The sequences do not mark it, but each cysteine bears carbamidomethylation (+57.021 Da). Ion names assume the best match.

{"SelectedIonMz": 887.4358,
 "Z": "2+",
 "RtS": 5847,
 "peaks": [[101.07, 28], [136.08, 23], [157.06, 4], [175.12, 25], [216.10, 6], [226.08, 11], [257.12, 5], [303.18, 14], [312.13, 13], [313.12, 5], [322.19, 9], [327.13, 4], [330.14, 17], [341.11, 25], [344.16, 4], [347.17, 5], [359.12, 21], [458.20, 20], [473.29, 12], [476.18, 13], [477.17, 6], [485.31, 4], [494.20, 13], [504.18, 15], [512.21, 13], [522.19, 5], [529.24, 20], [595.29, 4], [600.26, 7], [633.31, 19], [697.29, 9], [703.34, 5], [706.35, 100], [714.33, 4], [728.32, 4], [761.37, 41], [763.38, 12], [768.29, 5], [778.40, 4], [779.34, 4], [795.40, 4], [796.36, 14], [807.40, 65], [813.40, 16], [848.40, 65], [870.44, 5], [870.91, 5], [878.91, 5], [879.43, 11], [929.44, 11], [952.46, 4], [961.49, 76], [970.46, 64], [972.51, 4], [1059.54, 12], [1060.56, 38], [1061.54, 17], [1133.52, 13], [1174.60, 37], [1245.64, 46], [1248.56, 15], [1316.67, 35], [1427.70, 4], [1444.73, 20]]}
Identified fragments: 101.07: imm Q, 175.12: y1, 216.10: internal-SQ, 257.12: internal-QQ, 303.18: y2, 312.13: b3-H2O, 313.12: b3-NH3, 330.14: b3, 458.20: b4, 473.29: y4, 512.21: b5-NH3, 529.24: b5, 600.26: b6, 633.31: y5, 697.29: b7-NH3, 714.33: b7, 761.37: y7, 778.40: y15-NH3 2+, 796.36: b8-NH3, 813.40: b8, 848.40: y8, 878.91: p-NH3 2+, 961.49: y9, 1060.56: y10, 1174.60: y11, 1245.64: y12, 1316.67: y13, 1427.70: y14-NH3, 1444.73: y14
Putative peptide: NSQQAANVLSGACGLQR - 99%
Error: -1.0 ppm
Observed mass: 1772.857 Da

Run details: The sample analysed here came from Homo sapiens. Experimental condition: method: Q Exactive, LC-MS/MS. The data were collected using HCD fragmentation.